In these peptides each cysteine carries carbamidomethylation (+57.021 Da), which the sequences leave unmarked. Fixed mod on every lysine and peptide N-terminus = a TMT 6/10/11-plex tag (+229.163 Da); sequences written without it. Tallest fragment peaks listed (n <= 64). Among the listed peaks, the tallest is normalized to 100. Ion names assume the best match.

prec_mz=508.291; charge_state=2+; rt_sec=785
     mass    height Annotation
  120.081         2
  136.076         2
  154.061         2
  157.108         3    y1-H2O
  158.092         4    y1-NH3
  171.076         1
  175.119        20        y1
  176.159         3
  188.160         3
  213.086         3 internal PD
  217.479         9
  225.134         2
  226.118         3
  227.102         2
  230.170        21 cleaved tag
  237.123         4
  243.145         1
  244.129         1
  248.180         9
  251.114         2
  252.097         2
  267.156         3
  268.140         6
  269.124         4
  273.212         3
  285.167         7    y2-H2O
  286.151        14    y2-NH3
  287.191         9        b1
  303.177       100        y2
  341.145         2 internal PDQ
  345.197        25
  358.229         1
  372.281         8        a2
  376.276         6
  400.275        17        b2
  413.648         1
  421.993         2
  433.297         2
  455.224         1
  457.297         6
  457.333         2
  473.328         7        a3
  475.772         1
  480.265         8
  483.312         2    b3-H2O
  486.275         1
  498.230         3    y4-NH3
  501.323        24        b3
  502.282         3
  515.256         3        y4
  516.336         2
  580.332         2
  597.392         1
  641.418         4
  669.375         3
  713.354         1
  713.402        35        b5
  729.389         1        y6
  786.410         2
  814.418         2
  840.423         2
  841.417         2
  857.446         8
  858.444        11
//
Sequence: GLTPDQR (confidence 0.85)
Modifications: only the fixed ones
Calculated monoisotopic mass: 1014.5661 Da
Explained intensity: 64%
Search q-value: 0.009
Order not fixed by the main ion series: P4-D5

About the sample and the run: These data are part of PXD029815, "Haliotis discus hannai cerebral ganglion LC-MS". Sample: Haliotis discus hannai. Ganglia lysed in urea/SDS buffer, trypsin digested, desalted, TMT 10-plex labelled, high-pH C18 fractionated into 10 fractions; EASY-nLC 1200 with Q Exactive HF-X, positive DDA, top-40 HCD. The sample: run type: fraction series; material: cerebral ganglion; time of day: 00:00 (group D) and 12:00 (group L) mixed in TMT set. The enzyme used for digestion was trypsin. Fragmentation was carried out by HCD.